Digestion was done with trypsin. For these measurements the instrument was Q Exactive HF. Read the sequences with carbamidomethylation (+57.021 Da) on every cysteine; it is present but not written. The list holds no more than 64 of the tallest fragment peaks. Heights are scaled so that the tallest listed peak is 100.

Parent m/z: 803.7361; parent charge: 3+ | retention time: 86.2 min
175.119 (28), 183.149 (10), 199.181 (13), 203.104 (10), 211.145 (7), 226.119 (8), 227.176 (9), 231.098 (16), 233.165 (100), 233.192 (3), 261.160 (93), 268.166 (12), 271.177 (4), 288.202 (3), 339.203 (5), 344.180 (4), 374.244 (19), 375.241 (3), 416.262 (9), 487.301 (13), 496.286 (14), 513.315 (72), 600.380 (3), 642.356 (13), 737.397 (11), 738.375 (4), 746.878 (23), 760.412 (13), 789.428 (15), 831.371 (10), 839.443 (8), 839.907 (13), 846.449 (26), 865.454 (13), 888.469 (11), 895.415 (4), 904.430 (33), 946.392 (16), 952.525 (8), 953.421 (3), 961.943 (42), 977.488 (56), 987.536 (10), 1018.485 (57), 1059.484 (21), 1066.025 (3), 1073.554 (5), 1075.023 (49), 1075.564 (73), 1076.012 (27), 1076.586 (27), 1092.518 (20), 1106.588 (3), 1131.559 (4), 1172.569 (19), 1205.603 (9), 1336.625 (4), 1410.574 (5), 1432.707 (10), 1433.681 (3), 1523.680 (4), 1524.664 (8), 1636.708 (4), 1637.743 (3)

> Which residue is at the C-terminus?
It is arginine (R).

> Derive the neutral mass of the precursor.
Computed: 2408.186 Da. Method: (m/z − 1.00728) × 3.

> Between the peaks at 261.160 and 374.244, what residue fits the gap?
It works out to 113.084, which fits leucine or isoleucine (L/I) (residue mass 113.084).

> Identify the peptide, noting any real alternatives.
FLILDEADRMLDMGFEPQIR 0.99

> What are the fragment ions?
175.119: y1, 199.181: internal LI-28, 226.119: internal PQ, 227.176: internal LI, 233.165: a2, 261.160: b2, 271.177: y2-17, 288.202: y2, 339.203: internal PQI, 374.244: b3, 416.262: y3, 496.286: y4-17, 513.315: y4, 642.356: y5, 746.878: y12(2+), 789.428: y6, 839.907: y14(2+), 846.449: y7, 895.415: y15-18(2+), 904.430: y15(2+), 953.421: y16-17(2+), 961.943: y16(2+), 977.488: y8, 1018.485: y17(2+), 1066.025: y18-18(2+), 1073.554: b9, 1075.023: y18(2+), 1092.518: y9, 1131.559: y19(2+), 1205.603: y10, 1336.625: y11, 1432.707: b12

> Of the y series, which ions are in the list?
y1, y2, y3, y4, y5, y6, y7, y8, y9, y10, y11, y12, y14, y15, y16, y17, y18 and y19.